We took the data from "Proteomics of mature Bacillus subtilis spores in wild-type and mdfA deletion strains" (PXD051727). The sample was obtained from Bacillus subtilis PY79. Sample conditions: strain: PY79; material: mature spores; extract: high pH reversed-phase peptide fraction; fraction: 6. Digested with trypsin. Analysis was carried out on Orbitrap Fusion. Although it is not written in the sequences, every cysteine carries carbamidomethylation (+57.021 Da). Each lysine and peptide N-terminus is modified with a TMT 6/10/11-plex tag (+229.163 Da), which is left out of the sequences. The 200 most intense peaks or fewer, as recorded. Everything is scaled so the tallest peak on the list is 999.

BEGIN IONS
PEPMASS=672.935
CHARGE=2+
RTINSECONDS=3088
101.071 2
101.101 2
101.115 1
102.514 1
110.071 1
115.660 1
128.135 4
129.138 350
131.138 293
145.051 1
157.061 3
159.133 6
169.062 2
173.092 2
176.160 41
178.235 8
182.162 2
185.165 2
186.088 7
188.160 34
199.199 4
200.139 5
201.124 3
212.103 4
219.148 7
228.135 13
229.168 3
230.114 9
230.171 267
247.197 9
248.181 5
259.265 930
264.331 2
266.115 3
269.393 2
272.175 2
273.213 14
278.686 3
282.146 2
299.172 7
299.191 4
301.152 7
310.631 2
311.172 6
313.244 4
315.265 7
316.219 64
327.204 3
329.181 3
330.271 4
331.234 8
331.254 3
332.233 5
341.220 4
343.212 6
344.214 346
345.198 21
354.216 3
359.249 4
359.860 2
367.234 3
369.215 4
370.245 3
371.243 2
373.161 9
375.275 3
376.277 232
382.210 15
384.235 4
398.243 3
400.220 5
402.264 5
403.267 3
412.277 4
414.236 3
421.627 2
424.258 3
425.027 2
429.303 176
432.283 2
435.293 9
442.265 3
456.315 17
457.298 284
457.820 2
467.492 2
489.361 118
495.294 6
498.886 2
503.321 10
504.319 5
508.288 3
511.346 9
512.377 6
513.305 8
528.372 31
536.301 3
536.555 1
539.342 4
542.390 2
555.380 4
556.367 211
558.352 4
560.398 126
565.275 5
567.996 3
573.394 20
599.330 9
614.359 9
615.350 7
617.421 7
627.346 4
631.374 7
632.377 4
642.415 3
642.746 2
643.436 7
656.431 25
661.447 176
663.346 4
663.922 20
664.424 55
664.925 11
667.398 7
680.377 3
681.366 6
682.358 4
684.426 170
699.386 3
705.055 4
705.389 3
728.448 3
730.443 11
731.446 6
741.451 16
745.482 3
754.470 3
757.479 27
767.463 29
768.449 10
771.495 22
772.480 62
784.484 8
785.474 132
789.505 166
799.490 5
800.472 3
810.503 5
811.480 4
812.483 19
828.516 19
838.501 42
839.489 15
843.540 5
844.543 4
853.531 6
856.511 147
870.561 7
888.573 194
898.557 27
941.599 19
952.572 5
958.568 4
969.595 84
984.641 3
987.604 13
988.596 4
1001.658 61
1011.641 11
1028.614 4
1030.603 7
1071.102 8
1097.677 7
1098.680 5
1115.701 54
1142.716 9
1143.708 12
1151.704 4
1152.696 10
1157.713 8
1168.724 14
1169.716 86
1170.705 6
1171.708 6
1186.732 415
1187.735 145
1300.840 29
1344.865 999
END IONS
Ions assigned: 376.277 -> y(1), 489.361 -> y(2), 560.398 -> y(3), 661.447 -> y(4), 789.505 -> y(5), 888.573 -> y(6), 1001.658 -> y(7), 344.214 -> b(1), 457.298 -> b(2), 556.367 -> b(3), 684.426 -> b(4), 785.474 -> b(5), 856.511 -> b(6), 969.595 -> b(7), 359.249 -> y(1)-NH3, 542.390 -> y(3)-H2O, 643.436 -> y(4)-H2O, 771.495 -> y(5)-H2O, 772.480 -> y(5)-NH3, 870.561 -> y(6)-H2O, 539.342 -> b(3)-NH3, 667.398 -> b(4)-NH3, 767.463 -> b(5)-H2O, 768.449 -> b(5)-NH3, 838.501 -> b(6)-H2O, 839.489 -> b(6)-NH3, 952.572 -> b(7)-NH3, 316.219 -> a(1), 429.303 -> a(2), 528.372 -> a(3), 656.431 -> a(4), 757.479 -> a(5), 828.516 -> a(6), 941.599 -> a(7), 664.424 -> parent-NH3(2+), 1344.865 -> parent, 173.092 -> int TA, 200.139 -> int VQ-CO, 212.103 -> int QT-H2O, 228.135 -> int VQ, 230.114 -> int QT, 301.152 -> int QTA, 311.172 -> int VQT-H2O, 329.181 -> int VQT, 341.220 -> int IVQ, 400.220 -> int VQTA, 414.236 -> int QTAI, 442.265 -> int IVQT, 101.071 -> imm. Q, 230.171 -> cleaved tag, 128.135 -> reporter, 129.138 -> reporter, 131.138 -> reporter, 664.925 -> parent-NH3(2+)+i
Matches: {"NIVQTAIK": "99%"}
Formula: C55[13C]8H111N13[15N]2O16
Explained intensity: 67%
Backbone bonds with an ion: 7 of 7
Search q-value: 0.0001
Source protein: Glucose 1-dehydrogenase (gdh, P12310)
Position in protein: 74-81
Organism: Bacillus subtilis
Observed mass: 1343.855 Da